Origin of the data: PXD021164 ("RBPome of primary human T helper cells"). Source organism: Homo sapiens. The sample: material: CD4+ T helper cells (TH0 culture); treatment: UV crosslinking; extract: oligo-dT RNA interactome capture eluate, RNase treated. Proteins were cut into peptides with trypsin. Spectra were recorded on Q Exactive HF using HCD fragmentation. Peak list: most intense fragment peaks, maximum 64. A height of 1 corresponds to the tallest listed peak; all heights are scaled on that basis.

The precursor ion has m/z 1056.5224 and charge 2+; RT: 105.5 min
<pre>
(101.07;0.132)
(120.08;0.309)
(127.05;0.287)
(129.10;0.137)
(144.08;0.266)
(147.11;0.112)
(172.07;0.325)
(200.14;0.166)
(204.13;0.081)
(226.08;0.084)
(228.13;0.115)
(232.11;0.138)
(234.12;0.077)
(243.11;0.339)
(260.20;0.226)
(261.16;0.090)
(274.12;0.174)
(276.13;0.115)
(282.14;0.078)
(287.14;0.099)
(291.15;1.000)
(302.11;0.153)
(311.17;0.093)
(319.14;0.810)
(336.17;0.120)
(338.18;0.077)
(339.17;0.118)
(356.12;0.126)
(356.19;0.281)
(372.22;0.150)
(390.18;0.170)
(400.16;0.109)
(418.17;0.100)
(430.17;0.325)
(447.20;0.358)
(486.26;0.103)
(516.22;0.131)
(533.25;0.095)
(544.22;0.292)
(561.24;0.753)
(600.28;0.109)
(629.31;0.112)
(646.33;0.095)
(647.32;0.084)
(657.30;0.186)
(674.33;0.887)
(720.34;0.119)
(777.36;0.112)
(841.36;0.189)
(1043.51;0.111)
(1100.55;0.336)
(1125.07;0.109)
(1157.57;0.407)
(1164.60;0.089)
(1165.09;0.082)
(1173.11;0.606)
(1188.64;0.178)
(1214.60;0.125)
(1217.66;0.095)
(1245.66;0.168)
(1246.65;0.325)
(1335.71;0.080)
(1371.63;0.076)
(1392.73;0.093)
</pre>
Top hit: ATNIEVLSNTFQFTNE(cam)AR
Match confidence: 25%
Competing matches: C(cam)FIKPTETLERSLEM(ox)NK (prob. 5%); other (prob. 70%)
Measured neutral mass: 2111.030 Da
Annotation (best match): Imm-Q (101.07) | Imm-F (120.08) | b3 (287.14) | y5-H2O (629.31) | y5 (647.32) | y6-NH3 (777.36) | y11 (1371.63)